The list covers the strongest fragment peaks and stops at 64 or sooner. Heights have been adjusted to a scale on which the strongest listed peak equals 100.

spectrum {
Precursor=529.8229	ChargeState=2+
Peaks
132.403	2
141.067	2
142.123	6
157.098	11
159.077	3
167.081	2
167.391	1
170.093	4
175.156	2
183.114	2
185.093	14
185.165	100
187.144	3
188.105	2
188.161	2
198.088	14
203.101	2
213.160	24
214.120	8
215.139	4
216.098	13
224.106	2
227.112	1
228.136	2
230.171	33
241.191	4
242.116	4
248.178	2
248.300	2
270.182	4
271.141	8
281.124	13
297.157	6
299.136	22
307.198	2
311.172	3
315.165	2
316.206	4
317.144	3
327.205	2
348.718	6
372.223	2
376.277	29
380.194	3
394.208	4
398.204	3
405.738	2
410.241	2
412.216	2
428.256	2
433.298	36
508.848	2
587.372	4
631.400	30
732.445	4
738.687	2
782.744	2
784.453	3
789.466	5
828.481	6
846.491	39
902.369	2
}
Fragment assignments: [(376.277, "y1 +K(+229.16)"), (433.298, "y2 +G"), (631.400, "y4 +TP"), (316.206, "y4^2"), (732.445, "y5 +T"), (789.466, "y6 +G"), (846.491, "y7 +G"), (213.160, "b2 +LV"), (270.182, "b3 +G"), (327.205, "b4 +G"), (428.256, "b5 +T"), (307.198, "y4-18^2"), (828.481, "y7-18"), (410.241, "b5-18"), (185.165, "a2"), (141.067, "int GT-18"), (157.098, "int VG"), (159.077, "int GT"), (198.088, "int GGT-18"), (214.120, "int VGG"), (216.098, "int GGT"), (315.165, "int VGGT"), (317.144, "int GGTT"), (230.171, "cleaved tag")]
Proposed sequence: LVGGTTPGK(+229.16)
Probability correct: 0.98
Formula: C44[13C]4H84N11[15N]O14
Theoretical neutral mass: 1057.6334 Da
Precursor error: -2.1 ppm
Explained intensity: 72%
Bonds covered: 6 of 8
Precursor neutral mass: 1057.631 Da
Order not shown by the fragments: L1-V2, T6-P7

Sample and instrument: The sample analysed here came from Mus musculus. Experimental condition: material: brain myelin; mixed conditions: wild type and FA2H knockout at 6, 13 and 17 months. The digesting enzyme was trypsin. Instrument used: LTQ Orbitrap Velos. Fragments with a clear isotope pattern were recalculated as singly charged ions.